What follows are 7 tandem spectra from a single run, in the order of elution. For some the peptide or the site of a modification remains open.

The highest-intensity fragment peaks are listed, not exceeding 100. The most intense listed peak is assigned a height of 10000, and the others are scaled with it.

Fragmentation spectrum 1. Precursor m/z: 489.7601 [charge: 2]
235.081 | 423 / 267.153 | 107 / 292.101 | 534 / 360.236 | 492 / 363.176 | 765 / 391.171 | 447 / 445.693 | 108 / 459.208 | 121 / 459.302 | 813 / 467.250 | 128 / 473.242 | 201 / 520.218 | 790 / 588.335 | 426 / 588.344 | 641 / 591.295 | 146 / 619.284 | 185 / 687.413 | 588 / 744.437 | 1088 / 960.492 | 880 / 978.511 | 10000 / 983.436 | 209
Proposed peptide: HN[Ammonia-loss]GVEVGKR, 75%
Fragment matches:
360.236  y3
459.302  y4
588.344  y5
687.413  y6
744.437  y7
235.081  b2
292.101  b3
391.171  b4
520.218  b5
619.284  b6
363.176  a4
978.511  precursor

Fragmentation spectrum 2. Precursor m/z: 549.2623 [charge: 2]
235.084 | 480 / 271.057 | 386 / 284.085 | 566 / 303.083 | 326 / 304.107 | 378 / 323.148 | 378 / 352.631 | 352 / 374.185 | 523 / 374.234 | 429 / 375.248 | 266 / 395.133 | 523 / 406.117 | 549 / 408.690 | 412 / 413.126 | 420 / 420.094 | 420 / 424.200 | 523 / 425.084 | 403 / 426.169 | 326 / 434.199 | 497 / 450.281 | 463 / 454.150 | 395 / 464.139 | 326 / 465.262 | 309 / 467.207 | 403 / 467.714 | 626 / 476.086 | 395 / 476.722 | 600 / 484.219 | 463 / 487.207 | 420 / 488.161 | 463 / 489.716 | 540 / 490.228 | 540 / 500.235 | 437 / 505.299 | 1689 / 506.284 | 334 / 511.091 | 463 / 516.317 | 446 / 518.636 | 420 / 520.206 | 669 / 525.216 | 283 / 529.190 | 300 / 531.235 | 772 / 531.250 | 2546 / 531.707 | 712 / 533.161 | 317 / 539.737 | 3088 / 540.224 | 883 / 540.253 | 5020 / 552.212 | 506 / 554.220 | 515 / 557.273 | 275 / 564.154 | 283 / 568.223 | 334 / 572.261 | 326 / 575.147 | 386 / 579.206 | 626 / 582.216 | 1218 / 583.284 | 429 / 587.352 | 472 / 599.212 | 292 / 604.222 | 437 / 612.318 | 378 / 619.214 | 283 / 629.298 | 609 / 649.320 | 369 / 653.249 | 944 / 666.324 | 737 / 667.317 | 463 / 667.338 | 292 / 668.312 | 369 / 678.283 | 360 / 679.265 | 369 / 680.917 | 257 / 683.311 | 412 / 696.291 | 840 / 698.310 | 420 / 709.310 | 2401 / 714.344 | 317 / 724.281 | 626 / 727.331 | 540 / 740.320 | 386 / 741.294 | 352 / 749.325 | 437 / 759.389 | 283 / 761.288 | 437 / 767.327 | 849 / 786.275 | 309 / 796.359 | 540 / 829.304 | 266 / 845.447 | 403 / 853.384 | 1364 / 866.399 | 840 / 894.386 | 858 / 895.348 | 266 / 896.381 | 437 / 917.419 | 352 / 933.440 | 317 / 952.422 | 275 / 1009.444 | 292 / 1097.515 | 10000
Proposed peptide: GADKDAAAAVGK and an aluminium ion in place of three protons (+23.958 Da), position not fixed by the fragments, 30%
Fragment matches:
374.234  y4
516.317  y6
587.352  y7
582.216  b6
653.249  b7
724.281  b8
894.386  b10
952.422  y10-NH3
476.722  y10-NH3²⁺
467.207  b11-H2O²⁺
554.220  a6
696.291  a8
866.399  a10
540.253  precursor-H2O²⁺
1097.515  precursor

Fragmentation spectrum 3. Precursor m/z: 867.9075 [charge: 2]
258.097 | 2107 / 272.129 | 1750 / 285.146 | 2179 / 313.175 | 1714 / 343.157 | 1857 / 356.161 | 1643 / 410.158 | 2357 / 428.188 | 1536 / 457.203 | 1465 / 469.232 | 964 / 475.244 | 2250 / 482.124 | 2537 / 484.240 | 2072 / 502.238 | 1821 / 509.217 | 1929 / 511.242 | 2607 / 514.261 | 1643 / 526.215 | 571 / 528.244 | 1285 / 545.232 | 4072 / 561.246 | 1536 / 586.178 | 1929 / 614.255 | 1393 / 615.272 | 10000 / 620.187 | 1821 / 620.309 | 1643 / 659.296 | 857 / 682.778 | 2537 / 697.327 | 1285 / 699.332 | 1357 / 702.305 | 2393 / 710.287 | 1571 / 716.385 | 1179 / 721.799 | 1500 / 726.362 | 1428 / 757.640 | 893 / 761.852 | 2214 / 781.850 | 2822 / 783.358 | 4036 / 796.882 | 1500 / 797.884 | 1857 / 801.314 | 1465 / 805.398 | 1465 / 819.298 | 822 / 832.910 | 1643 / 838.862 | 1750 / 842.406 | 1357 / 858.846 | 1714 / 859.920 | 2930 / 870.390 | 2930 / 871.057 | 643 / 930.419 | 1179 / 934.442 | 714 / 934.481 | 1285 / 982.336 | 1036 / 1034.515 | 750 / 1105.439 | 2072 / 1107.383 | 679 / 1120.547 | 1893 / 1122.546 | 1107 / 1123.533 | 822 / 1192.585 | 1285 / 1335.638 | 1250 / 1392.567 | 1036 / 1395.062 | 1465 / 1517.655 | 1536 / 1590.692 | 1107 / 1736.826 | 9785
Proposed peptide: AAAEGGSASVESVSGADAAK, 99%
PTMs: none
Precursor error: -3.7 ppm
Fragment matches:
475.244  y5
805.398  y9
934.442  y10
1120.547  y12
1335.638  y15
796.882  y18²⁺
343.157  b4
457.203  b6
615.272  b8
702.305  b9
930.419  b11
1517.655  b18
514.261  y6-H2O
783.358  b10-H2O

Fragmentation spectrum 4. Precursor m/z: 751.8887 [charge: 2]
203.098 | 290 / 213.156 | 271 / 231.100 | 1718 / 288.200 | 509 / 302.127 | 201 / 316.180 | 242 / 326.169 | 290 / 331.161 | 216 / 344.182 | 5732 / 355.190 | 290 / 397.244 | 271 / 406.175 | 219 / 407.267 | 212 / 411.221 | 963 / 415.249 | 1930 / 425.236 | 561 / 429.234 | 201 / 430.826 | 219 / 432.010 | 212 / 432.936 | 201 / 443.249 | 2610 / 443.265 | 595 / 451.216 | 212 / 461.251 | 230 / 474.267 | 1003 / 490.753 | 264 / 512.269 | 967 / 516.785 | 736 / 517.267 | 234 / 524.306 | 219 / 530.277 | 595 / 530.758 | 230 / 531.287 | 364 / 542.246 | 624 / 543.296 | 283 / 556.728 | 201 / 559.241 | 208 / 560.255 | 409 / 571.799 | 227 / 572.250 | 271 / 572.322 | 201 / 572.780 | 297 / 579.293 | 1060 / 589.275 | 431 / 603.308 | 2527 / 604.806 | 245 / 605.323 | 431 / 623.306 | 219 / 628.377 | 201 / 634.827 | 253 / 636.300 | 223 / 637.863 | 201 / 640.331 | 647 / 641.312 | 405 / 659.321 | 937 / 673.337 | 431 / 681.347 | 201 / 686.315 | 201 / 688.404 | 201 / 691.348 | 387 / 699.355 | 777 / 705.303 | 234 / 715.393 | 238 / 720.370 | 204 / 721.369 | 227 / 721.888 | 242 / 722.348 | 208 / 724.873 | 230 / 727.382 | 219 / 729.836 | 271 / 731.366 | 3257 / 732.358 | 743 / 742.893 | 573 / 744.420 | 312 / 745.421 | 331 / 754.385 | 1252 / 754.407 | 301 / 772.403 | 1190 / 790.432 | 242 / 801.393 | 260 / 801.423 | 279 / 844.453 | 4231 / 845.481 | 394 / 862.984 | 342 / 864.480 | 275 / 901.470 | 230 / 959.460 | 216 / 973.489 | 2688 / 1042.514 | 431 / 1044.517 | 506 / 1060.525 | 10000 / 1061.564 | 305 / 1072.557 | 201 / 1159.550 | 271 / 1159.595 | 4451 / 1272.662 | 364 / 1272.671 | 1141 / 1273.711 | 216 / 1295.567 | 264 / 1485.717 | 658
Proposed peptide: TELVSQ[Deamidated]LQEGEIR, 99%
PTMs: deamidation on Q6
Precursor error: +0.3 ppm
Fragment matches:
288.200  y2
474.267  y4
603.308  y5
731.366  y6
844.453  y7
973.489  y8
1060.525  y9
530.758  y9²⁺
1159.595  y10
1272.671  y11
231.100  b2
344.182  b3
443.249  b4
530.277  b5
659.321  b6
772.403  b7
1042.514  y9-H2O
326.169  b3-H2O
425.236  b4-H2O
512.269  b5-H2O
641.312  b6-H2O
754.407  b7-H2O
316.180  a3
742.893  precursor-H2O²⁺
429.234  internal-ELVS

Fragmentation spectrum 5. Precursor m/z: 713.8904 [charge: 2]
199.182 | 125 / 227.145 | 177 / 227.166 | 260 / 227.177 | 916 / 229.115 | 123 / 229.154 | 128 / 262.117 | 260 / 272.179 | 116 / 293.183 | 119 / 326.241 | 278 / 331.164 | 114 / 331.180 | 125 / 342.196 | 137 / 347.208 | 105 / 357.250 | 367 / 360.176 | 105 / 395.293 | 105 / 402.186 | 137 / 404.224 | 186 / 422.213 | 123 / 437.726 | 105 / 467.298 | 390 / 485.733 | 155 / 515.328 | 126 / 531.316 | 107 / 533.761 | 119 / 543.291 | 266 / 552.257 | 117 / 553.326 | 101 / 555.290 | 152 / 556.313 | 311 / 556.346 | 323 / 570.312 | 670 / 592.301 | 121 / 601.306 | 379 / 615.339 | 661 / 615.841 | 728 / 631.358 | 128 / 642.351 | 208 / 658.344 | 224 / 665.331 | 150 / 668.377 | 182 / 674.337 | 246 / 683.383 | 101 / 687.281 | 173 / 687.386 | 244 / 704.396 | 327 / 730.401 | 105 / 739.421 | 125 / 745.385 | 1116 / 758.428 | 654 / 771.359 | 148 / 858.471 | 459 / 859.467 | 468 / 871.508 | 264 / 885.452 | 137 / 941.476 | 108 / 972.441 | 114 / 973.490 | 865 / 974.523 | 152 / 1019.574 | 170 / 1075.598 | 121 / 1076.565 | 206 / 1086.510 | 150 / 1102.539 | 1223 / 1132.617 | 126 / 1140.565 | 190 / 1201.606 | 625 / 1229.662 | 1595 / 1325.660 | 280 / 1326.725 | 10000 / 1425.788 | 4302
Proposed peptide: VPPGGFIAMAQPLK isolated at M+1, 60%
Fragment matches:
357.250  y3
556.346  y5
687.386  y6
758.428  y7
871.508  y8
1075.598  y10
1132.617  y11
1229.662  y12
615.339  y12²⁺
1326.725  y13
555.290  b6
668.377  b7
739.421  b8
467.298  y4-H2O
704.396  precursor-H2O²⁺
1425.788  precursor
262.117  internal-GGF
543.291  internal-PGGFIA
615.841  y12²⁺ 13C

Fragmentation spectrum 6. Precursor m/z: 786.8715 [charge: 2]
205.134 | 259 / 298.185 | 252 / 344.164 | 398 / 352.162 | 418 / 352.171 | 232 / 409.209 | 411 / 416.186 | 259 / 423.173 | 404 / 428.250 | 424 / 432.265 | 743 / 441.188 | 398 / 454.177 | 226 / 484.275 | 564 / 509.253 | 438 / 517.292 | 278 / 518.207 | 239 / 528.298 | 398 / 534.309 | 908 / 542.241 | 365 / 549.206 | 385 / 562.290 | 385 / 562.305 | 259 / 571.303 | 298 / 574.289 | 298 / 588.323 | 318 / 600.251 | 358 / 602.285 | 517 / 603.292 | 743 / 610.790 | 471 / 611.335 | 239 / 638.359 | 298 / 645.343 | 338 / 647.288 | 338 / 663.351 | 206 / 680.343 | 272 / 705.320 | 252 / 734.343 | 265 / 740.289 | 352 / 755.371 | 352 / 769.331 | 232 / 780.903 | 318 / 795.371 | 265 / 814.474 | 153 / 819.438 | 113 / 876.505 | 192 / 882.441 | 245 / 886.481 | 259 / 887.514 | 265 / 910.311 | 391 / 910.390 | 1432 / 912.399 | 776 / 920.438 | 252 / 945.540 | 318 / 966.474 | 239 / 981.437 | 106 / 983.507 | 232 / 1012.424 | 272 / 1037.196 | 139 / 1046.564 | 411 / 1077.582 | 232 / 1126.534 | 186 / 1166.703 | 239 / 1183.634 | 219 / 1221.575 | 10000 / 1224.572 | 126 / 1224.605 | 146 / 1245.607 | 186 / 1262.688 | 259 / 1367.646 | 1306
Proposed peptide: FGFPLTN[Deamidated]DSSMSLR, 45%
Fragment matches:
680.343  y6
795.371  y7
910.390  y8
1221.575  y11
352.162  b3
562.305  b5
663.351  b6
602.285  y11-H2O²⁺
645.343  b6-H2O
534.309  a5

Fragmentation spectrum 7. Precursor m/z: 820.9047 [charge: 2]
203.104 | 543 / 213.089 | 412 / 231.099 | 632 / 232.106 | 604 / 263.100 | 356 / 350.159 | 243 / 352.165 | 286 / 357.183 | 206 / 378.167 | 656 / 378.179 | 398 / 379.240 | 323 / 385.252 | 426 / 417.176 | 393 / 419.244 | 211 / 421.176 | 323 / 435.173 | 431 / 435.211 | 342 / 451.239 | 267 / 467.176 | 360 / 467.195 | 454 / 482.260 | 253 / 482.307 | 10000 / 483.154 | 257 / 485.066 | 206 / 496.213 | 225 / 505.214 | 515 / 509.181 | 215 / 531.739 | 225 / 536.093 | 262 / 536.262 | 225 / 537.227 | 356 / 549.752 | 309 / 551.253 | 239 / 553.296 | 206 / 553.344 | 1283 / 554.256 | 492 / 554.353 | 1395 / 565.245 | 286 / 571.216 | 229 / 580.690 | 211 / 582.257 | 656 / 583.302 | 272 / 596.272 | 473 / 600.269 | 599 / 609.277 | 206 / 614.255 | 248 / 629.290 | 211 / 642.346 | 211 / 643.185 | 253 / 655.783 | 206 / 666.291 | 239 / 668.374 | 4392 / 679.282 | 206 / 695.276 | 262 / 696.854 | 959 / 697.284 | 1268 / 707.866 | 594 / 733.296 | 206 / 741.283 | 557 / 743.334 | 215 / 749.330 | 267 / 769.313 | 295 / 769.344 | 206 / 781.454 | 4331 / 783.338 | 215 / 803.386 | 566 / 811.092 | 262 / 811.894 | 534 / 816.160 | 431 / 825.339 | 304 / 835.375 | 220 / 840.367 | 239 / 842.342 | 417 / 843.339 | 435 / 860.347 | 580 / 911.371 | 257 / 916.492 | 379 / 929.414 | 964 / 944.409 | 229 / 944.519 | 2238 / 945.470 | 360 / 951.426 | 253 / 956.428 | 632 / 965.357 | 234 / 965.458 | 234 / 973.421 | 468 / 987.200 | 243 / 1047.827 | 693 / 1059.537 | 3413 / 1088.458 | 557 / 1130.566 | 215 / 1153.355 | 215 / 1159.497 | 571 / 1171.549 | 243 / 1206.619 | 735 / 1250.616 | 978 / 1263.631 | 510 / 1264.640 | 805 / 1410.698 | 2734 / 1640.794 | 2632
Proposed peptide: TEFGFDYLDAPPLR, 99%
PTMs: none
Precursor error: +4.0 ppm
Fragment matches:
385.252  y3
482.307  y4
553.344  y5
668.374  y6
781.454  y7
944.519  y8
1059.537  y9
1206.619  y10
1263.631  y11
1410.698  y12
231.099  b2
378.167  b3
582.257  b5
697.284  b6
860.347  b7
973.421  b8
1088.458  b9
1159.497  b10
696.854  y12-H2O²⁺
213.089  b2-H2O
417.176  b4-H2O
679.282  b6-H2O
842.342  b7-H2O
203.104  a2
811.894  precursor-H2O²⁺
1640.794  precursor
352.165  internal-FGF
467.195  internal-FGFD
843.339  b7-H2O 13C

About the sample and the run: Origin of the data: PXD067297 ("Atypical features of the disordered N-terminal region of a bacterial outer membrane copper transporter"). The sample originates from Caulobacter vibrioides NA1000. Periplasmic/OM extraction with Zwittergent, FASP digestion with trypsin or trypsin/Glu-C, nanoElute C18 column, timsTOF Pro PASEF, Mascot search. Experimental condition: strain: NA1000; medium: PYE. Digestion of the proteins employed trypsin. Source instrument: timsTOF Pro.